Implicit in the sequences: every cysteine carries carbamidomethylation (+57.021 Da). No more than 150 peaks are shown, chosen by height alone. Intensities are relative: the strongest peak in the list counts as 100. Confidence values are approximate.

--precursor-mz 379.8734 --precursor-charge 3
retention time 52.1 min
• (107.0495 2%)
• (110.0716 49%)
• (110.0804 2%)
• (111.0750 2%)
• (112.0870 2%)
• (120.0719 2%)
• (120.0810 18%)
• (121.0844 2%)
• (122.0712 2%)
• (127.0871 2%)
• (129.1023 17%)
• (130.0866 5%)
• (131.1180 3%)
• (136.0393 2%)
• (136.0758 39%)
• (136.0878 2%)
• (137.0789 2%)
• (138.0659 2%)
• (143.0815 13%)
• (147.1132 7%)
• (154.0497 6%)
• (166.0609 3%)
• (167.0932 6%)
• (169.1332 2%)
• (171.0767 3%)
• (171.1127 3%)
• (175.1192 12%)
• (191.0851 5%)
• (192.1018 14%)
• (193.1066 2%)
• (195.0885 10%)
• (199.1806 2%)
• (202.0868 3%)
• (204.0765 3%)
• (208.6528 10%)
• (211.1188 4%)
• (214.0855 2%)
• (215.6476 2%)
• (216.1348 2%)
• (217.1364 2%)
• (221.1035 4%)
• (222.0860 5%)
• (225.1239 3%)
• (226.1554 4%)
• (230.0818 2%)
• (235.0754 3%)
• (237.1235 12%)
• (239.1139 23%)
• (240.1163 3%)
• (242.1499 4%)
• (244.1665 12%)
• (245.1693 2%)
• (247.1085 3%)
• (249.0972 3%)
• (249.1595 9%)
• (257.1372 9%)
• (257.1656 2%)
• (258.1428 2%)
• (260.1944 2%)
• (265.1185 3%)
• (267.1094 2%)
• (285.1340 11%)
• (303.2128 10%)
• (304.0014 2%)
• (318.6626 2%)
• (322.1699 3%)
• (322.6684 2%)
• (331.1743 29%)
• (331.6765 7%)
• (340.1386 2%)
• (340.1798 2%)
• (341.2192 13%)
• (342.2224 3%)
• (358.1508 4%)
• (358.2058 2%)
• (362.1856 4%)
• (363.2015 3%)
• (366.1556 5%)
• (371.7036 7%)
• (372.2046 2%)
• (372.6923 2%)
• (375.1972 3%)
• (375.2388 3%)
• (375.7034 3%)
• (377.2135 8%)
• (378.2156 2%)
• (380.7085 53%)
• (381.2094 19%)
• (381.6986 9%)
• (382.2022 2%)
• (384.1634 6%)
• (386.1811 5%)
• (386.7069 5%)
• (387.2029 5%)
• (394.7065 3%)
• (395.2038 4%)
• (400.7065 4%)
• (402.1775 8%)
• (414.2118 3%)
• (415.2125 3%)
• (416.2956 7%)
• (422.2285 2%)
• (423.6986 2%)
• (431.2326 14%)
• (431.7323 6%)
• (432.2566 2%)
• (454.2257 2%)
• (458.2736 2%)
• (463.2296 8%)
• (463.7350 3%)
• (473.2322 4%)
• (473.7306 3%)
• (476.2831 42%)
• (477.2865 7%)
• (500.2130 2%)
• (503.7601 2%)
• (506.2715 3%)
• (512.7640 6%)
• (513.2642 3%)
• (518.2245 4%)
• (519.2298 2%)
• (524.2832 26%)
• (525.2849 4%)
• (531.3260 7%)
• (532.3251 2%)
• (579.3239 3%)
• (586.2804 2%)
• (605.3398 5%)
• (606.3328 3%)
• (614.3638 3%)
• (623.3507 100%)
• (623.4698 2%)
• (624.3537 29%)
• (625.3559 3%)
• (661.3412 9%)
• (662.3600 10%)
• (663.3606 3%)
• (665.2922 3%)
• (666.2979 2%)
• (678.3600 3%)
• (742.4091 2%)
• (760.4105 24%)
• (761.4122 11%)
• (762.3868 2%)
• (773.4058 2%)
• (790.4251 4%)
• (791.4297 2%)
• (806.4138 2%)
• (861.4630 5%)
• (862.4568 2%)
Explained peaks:
375.2388  y3
476.2831  y4
623.3507  y5
760.4105  y6
861.4630  y7
431.2326  y7++
512.7640  y8++
358.2058  y3-NH3
458.2736  y4-H2O
605.3398  y5-H2O
371.7036  y6-H2O++
422.2285  y7-H2O++
503.7601  y8-H2O++
249.1595  a2
211.1188  internal-TH-CO
221.1035  internal-TH-H2O
237.1235  internal-YT-CO
239.1139  internal-TH
247.1085  internal-YT-H2O
265.1185  internal-YT
285.1340  internal-HF
386.1811  internal-THF
402.1775  internal-YTH
506.2715  internal-FTTR
110.0716  H immonium
112.0870  R-NH3 immonium
120.0810  F immonium
136.0758  Y immonium
111.0750  H immonium isotope
121.0844  F immonium isotope
137.0789  Y immonium isotope
240.1163  internal-TH isotope
372.2046  y6-H2O++ isotope
431.7323  y7++ isotope
477.2865  y4 isotope
513.2642  y8++ isotope
624.3537  y5 isotope
625.3559  y5 2nd isotope
761.4122  y6 isotope
Candidate: IYTHFTTRV (confidence 99%)
Modifications: none
Chemical formula: C53H80N14O14
Calculated mass: 1136.5978 Da
Error: +0.5 ppm
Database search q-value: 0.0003
Precursor neutral mass: 1136.598 Da
Order not fixed by the main ion series: T7-V9

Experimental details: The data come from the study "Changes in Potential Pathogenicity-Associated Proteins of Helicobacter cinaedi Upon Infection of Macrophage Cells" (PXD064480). Sampled organism(s): Helicobacter cinaedi CCUG 18818 = ATCC BAA-847. Proteome of Helicobacter cinaedi strain BAA-847 was profiled under standard culture conditions and after 24 h infection of M1-type macrophages derived from donor blood, to find proteins linked to pathogenicity and foam cell formation. The proteins were cleaved with trypsin. Instrument used: Q Exactive HF.